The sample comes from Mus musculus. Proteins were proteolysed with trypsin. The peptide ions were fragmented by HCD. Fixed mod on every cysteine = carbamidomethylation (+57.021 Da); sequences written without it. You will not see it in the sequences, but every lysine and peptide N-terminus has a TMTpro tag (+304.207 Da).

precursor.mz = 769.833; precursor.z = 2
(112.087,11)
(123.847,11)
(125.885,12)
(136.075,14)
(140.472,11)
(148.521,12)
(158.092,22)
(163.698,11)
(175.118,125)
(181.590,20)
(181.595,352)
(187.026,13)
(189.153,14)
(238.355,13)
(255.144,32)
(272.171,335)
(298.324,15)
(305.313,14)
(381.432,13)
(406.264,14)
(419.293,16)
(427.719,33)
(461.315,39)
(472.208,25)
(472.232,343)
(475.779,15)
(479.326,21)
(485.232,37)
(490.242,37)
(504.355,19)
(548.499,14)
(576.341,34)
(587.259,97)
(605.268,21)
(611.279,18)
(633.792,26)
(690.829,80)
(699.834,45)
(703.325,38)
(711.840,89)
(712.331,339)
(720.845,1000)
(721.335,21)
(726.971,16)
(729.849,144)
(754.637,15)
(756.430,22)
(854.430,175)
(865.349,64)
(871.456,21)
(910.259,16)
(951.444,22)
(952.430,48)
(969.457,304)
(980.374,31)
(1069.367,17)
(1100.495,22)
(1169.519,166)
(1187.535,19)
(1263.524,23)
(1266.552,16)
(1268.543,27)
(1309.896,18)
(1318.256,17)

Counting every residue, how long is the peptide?
Number of residues: 9.

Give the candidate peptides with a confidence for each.
  RDYDDMS[Phospho]PR (0.99)

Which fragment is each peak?
112.087: imm(R-NH3), 136.075: imm(Y), 158.092: y1-NH3+, 175.118: y1+, 255.144: y2-NH3+, 272.171: y2+, 427.719: b4++, 461.315: b1+, 472.232: y4-H3PO4+, 485.232: b5++, 576.341: b2+, 587.259: y5-H3PO4+, 633.792: b8-H3PO4++, 720.845: p-H3PO4++, 854.430: b4+, 865.349: y7-H3PO4+, 951.444: b5-H2O+, 952.430: b5-NH3+, 969.457: b5+, 980.374: y8-H3PO4+, 1100.495: b6+, 1169.519: b7-H3PO4+

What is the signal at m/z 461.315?
The peak at m/z 461.315 is b1+: the first residue (R), charge 1+.

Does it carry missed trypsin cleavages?
Cleavage was missed after R1, for a total of 1.

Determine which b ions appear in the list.
b1, b2, b4, b5 and b6.

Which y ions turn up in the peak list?
y1 and y2.